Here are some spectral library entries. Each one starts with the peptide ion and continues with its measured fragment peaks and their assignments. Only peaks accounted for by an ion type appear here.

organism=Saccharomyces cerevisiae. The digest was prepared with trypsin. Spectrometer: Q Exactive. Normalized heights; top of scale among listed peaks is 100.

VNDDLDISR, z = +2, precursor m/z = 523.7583
175.119	8	y(1)
197.092	11	b(2)-17
202.081	2	int. ND-28
214.121	18	b(2)
230.077	7	int. ND
262.151	13	y(2)
312.120	4	b(3)-17
329.145	5	b(3)
345.105	5	int. NDD
375.232	23	y(3)
427.146	9	b(4)-17
490.263	38	y(4)
603.347	44	y(5)
718.372	41	y(6)
815.386	6	y(7)-18
833.400	100	y(7)
947.442	79	y(8)
ID confidence: secure, 99%

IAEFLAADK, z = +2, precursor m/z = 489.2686
102.055	5	imm(E)
120.080	6	imm(F)
129.101	23	y(1)-18
130.088	10	y(1)-17
147.112	24	y(1)
157.133	62	a(2)
185.126	54	b(2)
201.086	10	int. AE
244.130	2	y(2)-18
249.124	6	int. EF-28
262.140	15	y(2)
277.118	6	int. EF
314.170	7	b(3)
333.177	28	y(3)
348.155	12	int. AEF
390.202	6	int. EFL
404.214	41	y(4)
443.231	4	b(4)-18
461.242	11	b(4)
517.297	29	y(5)
664.366	44	y(6)
775.396	17	y(7)-18
793.409	83	y(7)
864.448	100	y(8)
ID confidence: secure, 99%

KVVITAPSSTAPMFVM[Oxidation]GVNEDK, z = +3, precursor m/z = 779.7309
120.081	34	imm(F)
129.102	99	y(1)-18
201.105	35	int. PM-28
229.100	40	int. PM
262.139	20	y(2)
373.173	12	y(3)-18
398.749	9	b(8)^2
440.323	20	b(4)
444.211	9	int. PSSTA
483.787	11	b(10)-18^2
505.227	36	y(4)
584.415	9	a(6)
604.292	9	y(5)
609.798	10	y(11)-64^2
612.405	100	b(6)
641.793	53	y(11)^2
661.315	58	y(6)
677.317	9	y(12)^2
744.352	48	y(7)-64
796.496	22	b(8)
808.350	54	y(7)
843.421	28	y(8)-64
865.524	22	b(9)-18
883.536	12	b(9)
907.420	42	y(8)
966.562	32	b(10)-18
984.575	21	b(10)
990.493	50	y(9)-64
1037.609	19	b(11)-18
1121.531	20	y(10)-64
1185.530	24	y(10)
1218.584	60	y(11)-64
1282.581	75	y(11)
ID confidence: secure, 99%